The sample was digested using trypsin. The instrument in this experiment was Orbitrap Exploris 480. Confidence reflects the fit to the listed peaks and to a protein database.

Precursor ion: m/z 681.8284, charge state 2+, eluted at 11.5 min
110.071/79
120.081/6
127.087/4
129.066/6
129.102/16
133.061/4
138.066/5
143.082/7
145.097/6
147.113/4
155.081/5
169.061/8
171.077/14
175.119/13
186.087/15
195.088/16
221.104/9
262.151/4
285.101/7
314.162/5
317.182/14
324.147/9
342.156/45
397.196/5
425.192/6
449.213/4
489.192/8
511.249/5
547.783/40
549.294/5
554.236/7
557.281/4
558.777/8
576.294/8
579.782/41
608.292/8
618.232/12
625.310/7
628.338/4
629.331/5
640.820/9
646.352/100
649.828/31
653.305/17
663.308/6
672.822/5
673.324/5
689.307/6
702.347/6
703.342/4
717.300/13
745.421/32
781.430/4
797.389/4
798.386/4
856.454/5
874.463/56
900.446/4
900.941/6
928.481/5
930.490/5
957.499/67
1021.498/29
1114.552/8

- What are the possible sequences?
    FGHM[Oxidation]EVPSTVSR | 99%

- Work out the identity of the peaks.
  110.07	immonium H
120.08	immonium F
175.12	y1+
195.09	internal GH
262.15	y2+
285.10	internal HM[Oxidation]
314.16	a3+
324.15	b3-H2O+
342.16	b3+
425.19	b4-CH4SO+
489.19	b4+
511.25	y9++
547.78	y10-CH4SO++
549.29	y5+
554.24	b5-CH4SO+
576.29	y11-CH4SO++
579.78	y10++
608.29	y11++
618.23	b5+
628.34	y6-H2O+
629.33	y6-NH3+
646.35	y6+
649.83	p-CH4SO++
653.31	b6-CH4SO+
672.82	p-H2O++
673.32	p-H2O++ isotope
689.31	a6+
717.30	b6+
745.42	y7+
856.45	y8-H2O+
874.46	y8+
957.50	y9-CH4SO+
1021.50	y9+

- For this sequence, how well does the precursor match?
  The expected m/z is 681.8272, making the error +1.8 ppm.

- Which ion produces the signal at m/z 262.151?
  The signal at m/z 262.151 is annotated y2+: the last 2 residues (SR), charge 1+.